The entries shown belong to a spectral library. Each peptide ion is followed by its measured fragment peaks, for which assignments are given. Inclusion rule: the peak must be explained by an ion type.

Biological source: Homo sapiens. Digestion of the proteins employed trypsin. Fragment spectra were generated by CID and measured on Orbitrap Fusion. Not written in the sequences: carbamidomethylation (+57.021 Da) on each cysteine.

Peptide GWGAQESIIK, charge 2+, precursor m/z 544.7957
216.115 12 a2+
244.110 28 b2+
260.199 5 y2+
301.132 5 b3+
344.176 5 a4+
372.170 11 b4+
373.284 2 y3+
423.244 2 y8++
460.317 8 y4+
483.204 2 b5-NH3+
500.230 5 b5+
507.769 2 y9-NH3++
516.284 4 y9++
535.790 31 prec-H2O++
589.361 14 y5+
629.273 4 b6+
716.305 2 b7+
717.420 22 y6+
788.457 10 y7+
811.380 2 b8-H2O+
829.392 6 b8+
845.479 100 y8+
924.465 3 b9-H2O+
942.475 15 b9+
Assignment confidence: near certain

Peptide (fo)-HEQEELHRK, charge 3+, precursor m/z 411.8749
166.062 5 b1+
220.642 7 y3++
277.185 25 y4++
332.702 6 y5-H2O++
341.706 12 y5++
405.871 100 prec-H2O+++
440.276 13 y3+
461.253 5 y7-H2O++
461.745 5 y7-NH3++
470.259 8 y7++
534.200 5 b4-H2O+
534.779 18 y8++
544.253 11 b8++
552.209 9 b4+
553.361 4 y4+
681.253 12 b5+
Assignment confidence: very likely